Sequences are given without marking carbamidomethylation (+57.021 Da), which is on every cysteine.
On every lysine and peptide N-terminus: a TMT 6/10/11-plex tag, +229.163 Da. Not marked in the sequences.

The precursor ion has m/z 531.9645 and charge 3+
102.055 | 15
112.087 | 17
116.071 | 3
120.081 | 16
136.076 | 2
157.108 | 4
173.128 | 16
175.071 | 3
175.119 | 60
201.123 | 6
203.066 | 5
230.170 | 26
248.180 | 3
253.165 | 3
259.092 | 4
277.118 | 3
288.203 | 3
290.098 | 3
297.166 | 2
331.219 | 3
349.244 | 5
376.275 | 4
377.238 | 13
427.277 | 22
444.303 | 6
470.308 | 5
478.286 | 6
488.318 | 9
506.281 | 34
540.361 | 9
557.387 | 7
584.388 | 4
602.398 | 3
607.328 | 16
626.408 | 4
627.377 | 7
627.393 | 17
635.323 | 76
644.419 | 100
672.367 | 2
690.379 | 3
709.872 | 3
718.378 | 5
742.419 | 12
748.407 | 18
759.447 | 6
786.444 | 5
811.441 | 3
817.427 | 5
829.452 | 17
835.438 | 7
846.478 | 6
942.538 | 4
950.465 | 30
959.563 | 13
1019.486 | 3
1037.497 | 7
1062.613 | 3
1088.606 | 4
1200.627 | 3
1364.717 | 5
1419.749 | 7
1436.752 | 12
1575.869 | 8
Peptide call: FEELSDSLIRR - confident, 99%
Monoisotopic mass: 1592.8725 Da
Precursor error: -0.5 ppm
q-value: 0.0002
Observed mass: 1592.872 Da
Identified fragments: imm. E = 102.06, imm. R-NH3 = 112.09, imm. F = 120.08, y1-H2O = 157.11, int LS-CO = 173.13, int SD-CO = 175.07, y1 = 175.12, int LS = 201.12, int SD = 203.07, intact tag = 230.17, int EE = 259.09, int SDS = 290.10, y2 = 331.22, a1 = 349.24, b1 = 377.24, y3-NH3 = 427.28, y3 = 444.30, int SLIR = 470.31, a2 = 478.29, b2 = 506.28, y4-NH3 = 540.36, y4 = 557.39, a3 = 607.33, y5-H2O = 626.41, y5-NH3 = 627.39, b3 = 635.32, y5 = 644.42, y6-NH3 = 742.42, b4 = 748.41, y6 = 759.45, b5-H2O = 817.43, y7-NH3 = 829.45, b5 = 835.44, y7 = 846.48, y8-NH3 = 942.54, b6 = 950.47, y8 = 959.56, b7-H2O = 1019.49, b7 = 1037.50, y9 = 1088.61, y10-NH3 = 1200.63

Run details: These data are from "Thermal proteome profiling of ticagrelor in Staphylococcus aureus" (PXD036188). The material is from Staphylococcus aureus. The sample: tmt mix: ticagrelor doses and temperatures (2D thermal proteome profiling). Digested with trypsin. Mass spectrometer used: Q Exactive.